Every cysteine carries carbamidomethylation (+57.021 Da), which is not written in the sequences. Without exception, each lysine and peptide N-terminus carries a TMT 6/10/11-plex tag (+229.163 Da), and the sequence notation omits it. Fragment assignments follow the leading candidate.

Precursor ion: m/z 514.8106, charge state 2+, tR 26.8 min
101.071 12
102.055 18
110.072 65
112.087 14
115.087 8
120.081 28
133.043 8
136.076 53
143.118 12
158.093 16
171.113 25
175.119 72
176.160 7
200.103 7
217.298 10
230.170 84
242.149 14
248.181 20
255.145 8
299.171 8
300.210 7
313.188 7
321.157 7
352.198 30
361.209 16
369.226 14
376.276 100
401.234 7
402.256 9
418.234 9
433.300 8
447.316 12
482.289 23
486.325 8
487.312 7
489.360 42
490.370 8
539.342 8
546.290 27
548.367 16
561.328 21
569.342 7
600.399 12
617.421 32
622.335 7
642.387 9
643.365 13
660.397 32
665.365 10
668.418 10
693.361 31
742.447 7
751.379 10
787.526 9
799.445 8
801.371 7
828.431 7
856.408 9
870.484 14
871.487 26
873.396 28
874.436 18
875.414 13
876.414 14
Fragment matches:
  112.087 immonium R-NH3
  158.093 y(1)-NH3+
  175.119 y(1)+
  230.170 tag ion
  255.145 y(2)-NH3+
  352.198 y(3)-NH3+
  361.209 b(1)+
  369.226 y(3)+
  561.328 b(3)+
  569.342 y(5)+
  642.387 b(4)-H2O+
  660.397 b(4)+
  668.418 y(6)+
Sequences that fit:
#1 MVTVPPR - 98%
Modified residues: only the fixed ones
Elemental formula: C43[13C]4H82N11[15N]O11S
Theoretical neutral mass: 1027.6051 Da
Mass error: +1.5 ppm
Explained intensity: 28%
Bonds covered: 5 of 6
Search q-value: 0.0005
Source protein: Major vault protein (Mvp, Q62667)
Position in protein: 50-56

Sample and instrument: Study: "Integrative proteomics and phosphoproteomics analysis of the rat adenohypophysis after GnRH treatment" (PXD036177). Source organism: Rattus norvegicus. The sample: material: adenohypophysis; multiplexed conditions: negative control and GnRH (gonadorelin) treated. Proteolytic enzyme: trypsin. Acquired on Q Exactive HF with HCD.